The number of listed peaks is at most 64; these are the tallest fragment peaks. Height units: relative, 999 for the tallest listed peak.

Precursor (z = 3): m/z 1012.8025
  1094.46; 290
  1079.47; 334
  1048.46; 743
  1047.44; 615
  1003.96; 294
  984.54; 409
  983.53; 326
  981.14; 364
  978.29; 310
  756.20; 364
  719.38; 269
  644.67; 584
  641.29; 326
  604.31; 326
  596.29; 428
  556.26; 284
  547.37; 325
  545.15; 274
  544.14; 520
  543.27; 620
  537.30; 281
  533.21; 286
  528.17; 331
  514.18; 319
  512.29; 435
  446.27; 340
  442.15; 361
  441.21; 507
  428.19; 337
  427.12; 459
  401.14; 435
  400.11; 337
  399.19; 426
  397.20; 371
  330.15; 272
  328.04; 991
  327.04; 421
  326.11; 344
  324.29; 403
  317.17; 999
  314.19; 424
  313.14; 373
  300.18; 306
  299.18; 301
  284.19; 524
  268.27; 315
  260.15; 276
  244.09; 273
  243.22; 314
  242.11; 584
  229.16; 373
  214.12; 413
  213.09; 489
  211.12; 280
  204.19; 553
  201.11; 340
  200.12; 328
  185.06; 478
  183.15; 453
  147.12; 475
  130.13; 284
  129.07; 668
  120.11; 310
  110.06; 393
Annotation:
ion	m/z
y3	317.17
y1-H2O	129.07
y2	204.19
b4	441.21
y1	147.12
a2	183.15
b3	326.11
y4	446.27
y10	1079.47
y6	604.31
y9	978.29
y3-H2O	299.18
b10-NH3	1094.46
b10²⁺	556.26
b2	211.12
y7	719.38
Peptide: LPDDVEEAIEAEM(ox)EKEITC(cam)VDSAELGK, 90%
Modifications: oxidation on M13 and carbamidomethylation on C19
Molecular formula: C126H206N30O52S2
Monoisotopic mass: 3035.3839 Da
Explained intensity: 26%
Cleavages seen: 12 of 26
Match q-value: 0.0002
Residues the ladder does not order: L1-P2, V5-E10, A11-I17, C19-V20, S22-A23

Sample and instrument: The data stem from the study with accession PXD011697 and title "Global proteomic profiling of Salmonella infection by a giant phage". The analysed material came from Salmonella phage SPN3US. The sample: material: cells; medium: M9CA medium with glucose. For digestion, trypsin was used. Measured on Orbitrap Fusion Lumos. MS2 resolution: low (0.5 m/z tolerance).